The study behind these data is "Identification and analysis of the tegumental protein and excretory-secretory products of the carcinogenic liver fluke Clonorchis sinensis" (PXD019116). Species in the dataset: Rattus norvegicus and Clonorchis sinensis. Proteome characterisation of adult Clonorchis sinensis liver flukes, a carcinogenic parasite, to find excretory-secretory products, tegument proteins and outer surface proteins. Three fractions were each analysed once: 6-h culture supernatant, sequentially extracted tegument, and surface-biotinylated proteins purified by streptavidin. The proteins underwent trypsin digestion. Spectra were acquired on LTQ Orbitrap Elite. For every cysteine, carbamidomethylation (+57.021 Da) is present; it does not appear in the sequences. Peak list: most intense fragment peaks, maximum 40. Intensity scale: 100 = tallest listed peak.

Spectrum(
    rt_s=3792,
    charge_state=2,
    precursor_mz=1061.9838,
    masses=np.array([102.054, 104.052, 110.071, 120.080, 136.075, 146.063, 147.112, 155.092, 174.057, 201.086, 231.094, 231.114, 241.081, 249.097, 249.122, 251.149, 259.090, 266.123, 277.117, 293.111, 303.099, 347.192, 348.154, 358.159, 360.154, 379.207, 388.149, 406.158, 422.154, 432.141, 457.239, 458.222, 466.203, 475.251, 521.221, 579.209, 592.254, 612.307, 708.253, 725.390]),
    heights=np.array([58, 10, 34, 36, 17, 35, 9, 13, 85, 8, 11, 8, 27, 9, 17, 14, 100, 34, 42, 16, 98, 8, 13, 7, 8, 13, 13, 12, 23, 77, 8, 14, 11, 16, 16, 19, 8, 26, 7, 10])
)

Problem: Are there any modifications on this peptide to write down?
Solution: The answer is yes: acetylation on the N-terminus.

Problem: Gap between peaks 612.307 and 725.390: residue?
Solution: The residue mass of leucine or isoleucine (L/I) is 113.084, which matches the gap of 113.083.

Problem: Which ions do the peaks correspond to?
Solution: imm. E 102.054; imm. M 104.052; imm. H 110.071; imm. F 120.080; imm. Y 136.075; a1 146.063; y1 147.112; b1 174.057; int(EA) 201.086; int(EE-H2O) 241.081; int(EF-CO) 249.122; int(LH) 251.149; int(EE) 259.090; int(HQ) 266.123; int(EF) 277.117; int(YE) 293.111; b2 303.099; y3 347.192; int(FEA) 348.154; int(EEV) 358.159; int(LHQ) 379.207; int(EEF-H2O) 388.149; int(EEF) 406.158; int(YEE) 422.154; b3 432.141; y4-H2O 457.239; y4-NH3 458.222; int(HQAE) 466.203; y4 475.251; int(VYEE) 521.221; b4 579.209; y5 612.307; b5 708.253; y6 725.390

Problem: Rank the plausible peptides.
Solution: [Acetyl]-MEEFEAVYEEVLHQAEK - confident, 99%

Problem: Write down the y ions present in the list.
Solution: y1, y3, y4, y5 and y6.

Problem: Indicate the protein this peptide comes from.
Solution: Cystathionine gamma-lyase (CSKR_101598, A0A8T1M4K3, Clonorchis sinensis), residues 1 to 17.

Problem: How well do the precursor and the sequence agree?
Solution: Theoretical m/z = 1061.9855, thus error = -1.6 ppm.